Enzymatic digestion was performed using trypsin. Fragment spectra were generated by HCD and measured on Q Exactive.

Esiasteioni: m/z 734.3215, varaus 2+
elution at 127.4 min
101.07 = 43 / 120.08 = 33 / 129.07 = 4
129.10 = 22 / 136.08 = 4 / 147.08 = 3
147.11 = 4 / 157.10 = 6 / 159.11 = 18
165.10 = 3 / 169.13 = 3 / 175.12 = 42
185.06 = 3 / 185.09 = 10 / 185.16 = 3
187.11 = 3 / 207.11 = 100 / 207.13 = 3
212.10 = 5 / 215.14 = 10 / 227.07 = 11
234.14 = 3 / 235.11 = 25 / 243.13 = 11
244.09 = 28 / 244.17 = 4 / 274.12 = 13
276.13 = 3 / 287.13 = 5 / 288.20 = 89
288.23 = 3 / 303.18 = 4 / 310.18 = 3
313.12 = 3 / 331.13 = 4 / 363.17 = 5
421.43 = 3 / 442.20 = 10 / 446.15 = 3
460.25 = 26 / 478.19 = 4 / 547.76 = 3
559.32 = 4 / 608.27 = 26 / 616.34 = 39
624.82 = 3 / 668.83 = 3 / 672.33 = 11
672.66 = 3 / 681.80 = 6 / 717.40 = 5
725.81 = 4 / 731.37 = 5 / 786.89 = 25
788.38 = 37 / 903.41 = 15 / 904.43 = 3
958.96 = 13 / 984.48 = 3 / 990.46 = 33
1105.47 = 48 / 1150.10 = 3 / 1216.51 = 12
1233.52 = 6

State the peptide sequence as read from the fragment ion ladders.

Neutral mass 1466.628 Da (precursor m/z 734.3215, 2+).

We read the y series from the C-terminus, starting from water plus a proton (19.018):
y1 175.12: +156.10 = R
y2 288.20: +113.08 = L/I
y4 460.25: +172.05 = a gap that fits D + G (order open)
y5 559.32: +99.07 = V
y6 616.34: +57.02 = G
y7 731.37: +115.03 = D
y8 788.38: +57.01 = G
y9 903.41: +115.03 = a mass that would fit D
y10 990.46: +87.05 = S
y11 1105.47: +115.01 = D
y12 1233.52: +128.05 = Q
From the last y ion to the whole peptide (MH+): 234.12 = a gap that fits A + Y, or F + S, or H + P (order open)

b series, N-terminal end first, starting from the mass of a proton (1.007):
b2 235.11: +234.10 = a gap that fits A + Y, or F + S, or H + P (order open)
b3 363.17: +128.06 = Q
b4 478.19: +115.02 = D

Together the steps give [234.10 Da]QDS[115.03 Da]GDGV[172.05 Da]LR, with each open stretch written as its mass. L is written for L/I.

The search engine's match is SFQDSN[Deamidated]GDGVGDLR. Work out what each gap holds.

SF weighs 234.100, for the gap of 234.10.
N[Deamidated] weighs 115.027, for the gap of 115.03.
GD weighs 172.048, for the gap of 172.05.
The peptide's calculated mass is 1466.627 Da.

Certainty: very strong, 99%
Ion assignments:
a2	207.11
y2	288.20
y11	1105.47
Q immonium	101.07
y1	175.12
y6	616.34
y8	788.38
y10	990.46
F immonium	120.08
int QD	244.09
y12-H2O²⁺	608.27
y4	460.25
b2	235.11
int GV-CO	129.10
y9	903.41
y12-NH3	1216.51
y13-H2O²⁺	681.80
int GV	157.10
y12	1233.52
b3	363.17
y7	731.37
parent-NH3²⁺	725.81
b4	478.19
y5	559.32
int QDS	331.13
int QDS-H2O	313.12
int FQ	276.13